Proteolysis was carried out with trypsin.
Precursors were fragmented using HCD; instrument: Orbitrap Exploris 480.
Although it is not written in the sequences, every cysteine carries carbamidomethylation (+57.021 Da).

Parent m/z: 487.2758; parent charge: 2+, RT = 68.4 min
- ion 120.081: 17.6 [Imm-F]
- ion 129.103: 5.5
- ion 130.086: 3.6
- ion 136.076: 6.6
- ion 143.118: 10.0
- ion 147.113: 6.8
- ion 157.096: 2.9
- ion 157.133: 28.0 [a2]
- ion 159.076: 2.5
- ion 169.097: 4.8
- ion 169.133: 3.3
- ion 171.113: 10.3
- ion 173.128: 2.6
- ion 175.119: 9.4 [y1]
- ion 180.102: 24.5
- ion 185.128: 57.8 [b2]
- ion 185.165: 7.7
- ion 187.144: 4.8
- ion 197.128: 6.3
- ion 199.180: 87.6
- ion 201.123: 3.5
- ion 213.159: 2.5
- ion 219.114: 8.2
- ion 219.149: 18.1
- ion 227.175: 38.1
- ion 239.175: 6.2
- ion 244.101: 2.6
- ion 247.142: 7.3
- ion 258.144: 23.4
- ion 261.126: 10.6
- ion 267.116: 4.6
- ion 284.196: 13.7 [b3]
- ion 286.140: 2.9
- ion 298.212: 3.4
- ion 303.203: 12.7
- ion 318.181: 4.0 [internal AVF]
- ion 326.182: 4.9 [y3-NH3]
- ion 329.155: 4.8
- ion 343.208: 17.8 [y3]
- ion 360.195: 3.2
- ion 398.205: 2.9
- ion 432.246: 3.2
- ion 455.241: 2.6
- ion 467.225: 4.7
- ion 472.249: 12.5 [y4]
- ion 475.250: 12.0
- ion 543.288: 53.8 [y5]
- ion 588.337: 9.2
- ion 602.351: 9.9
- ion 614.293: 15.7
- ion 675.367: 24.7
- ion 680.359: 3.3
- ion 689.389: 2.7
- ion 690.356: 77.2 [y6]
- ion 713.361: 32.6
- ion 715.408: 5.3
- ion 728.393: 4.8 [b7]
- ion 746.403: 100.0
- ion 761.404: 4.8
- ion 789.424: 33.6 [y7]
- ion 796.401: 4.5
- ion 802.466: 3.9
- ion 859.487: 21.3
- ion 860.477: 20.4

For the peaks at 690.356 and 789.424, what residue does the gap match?
The residue mass of valine (V) is 99.068, which matches the gap of 99.068.

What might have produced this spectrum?
LAVFAEPAR
Chance of being right: 99%
Probable second peptide in the scan: LLASLGDGVK, charge 2, m/z 486.79; its peaks: y1 147.113, b2 227.175, b3 298.212, y3 303.203, y5 475.250, y6 588.337, y7 675.367, y8 746.403, y9 859.487